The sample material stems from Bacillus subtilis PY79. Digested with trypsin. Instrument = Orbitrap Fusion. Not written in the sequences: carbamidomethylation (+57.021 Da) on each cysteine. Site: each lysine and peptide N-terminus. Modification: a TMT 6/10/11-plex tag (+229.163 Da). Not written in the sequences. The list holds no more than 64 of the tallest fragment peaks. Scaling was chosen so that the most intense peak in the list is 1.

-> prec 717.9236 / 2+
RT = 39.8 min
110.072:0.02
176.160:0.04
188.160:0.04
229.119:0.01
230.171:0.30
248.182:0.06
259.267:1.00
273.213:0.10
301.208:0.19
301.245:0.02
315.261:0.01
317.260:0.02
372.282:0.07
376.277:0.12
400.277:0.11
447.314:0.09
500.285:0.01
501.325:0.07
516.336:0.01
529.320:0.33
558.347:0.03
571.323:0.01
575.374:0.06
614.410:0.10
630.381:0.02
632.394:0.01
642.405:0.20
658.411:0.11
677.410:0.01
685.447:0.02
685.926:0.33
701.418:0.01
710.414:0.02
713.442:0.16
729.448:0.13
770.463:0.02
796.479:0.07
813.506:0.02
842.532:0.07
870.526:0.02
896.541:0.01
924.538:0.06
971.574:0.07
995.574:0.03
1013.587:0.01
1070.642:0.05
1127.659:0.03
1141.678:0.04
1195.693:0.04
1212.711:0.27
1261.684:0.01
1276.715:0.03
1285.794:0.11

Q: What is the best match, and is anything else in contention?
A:
* AVEIAM[+15.9949]QAK | 99%

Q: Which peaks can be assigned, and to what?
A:
tag ion: 230.171
a1: 273.213
b1: 301.208
a2: 372.282
y1: 376.277
b2: 400.277
y2: 447.314
a3: 501.325
b3: 529.320
y3-NH3: 558.347
y3: 575.374
a4: 614.410
b4: 642.405
y4-CH4SO: 658.411
a5: 685.447
parent-CH4SO 2+: 685.926
b5: 713.442
y5-CH4SO: 729.448
b6-CH4SO: 796.479
y6-CH4SO: 842.532
b7-CH4SO: 924.538
y7-CH4SO: 971.574
b8-CH4SO: 995.574
y8-CH4SO: 1070.642